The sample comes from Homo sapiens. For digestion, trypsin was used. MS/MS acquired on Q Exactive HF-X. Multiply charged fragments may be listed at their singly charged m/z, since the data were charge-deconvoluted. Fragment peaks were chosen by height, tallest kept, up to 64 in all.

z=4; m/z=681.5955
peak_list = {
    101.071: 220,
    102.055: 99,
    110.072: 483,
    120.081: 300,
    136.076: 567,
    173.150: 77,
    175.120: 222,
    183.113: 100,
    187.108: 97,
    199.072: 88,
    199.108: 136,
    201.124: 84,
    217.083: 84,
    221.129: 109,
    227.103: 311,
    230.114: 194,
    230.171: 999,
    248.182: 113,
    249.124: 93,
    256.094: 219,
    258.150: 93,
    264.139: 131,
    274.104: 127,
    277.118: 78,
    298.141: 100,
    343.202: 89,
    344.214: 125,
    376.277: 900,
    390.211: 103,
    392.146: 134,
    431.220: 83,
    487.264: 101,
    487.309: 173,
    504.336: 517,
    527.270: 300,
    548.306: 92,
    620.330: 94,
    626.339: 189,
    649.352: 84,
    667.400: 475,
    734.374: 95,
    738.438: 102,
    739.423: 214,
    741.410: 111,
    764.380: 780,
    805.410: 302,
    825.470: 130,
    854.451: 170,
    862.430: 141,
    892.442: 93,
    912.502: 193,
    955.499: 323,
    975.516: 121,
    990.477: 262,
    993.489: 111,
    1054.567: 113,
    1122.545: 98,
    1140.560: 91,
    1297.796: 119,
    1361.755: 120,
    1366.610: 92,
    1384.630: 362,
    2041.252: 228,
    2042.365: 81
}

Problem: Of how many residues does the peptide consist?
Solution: Residue count: 20.

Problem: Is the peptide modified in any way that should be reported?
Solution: Yes, the peptide has oxidation on M1, a TMT 6/10/11-plex tag on K3 and a TMT 6/10/11-plex tag on K20.

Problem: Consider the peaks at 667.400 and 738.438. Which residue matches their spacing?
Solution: The gap is 71.038, which matches alanine (A), residue mass 71.037.

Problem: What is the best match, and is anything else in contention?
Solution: M[+15.9949]DK[+229.1629]NASTFEDVTQVSSAYQK[+229.1629] (almost certain)

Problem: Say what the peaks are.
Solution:
101.071,imm. Q
102.055,imm. E
120.081,imm. F
136.076,imm. Y
199.072,b(2)-CH4SO+
230.171,whole tag
376.277,y(1)+
392.146,internal-FED
487.309,y(2)-NH3+
504.336,y(2)+
620.330,b(3)+
667.400,y(3)+
734.374,b(4)+
738.438,y(4)+
741.410,b(5)-CH4SO+
805.410,b(5)+
825.470,y(5)+
892.442,b(6)+
912.502,y(6)+
993.489,b(7)+
1122.545,b(8)-H2O+
1140.560,b(8)+
1366.610,b(10)-H2O+
1384.630,b(10)+

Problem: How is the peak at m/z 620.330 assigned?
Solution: The identity of the m/z 620.330 peak is b(3)+: the first 3 residues (MDK), charge 1+.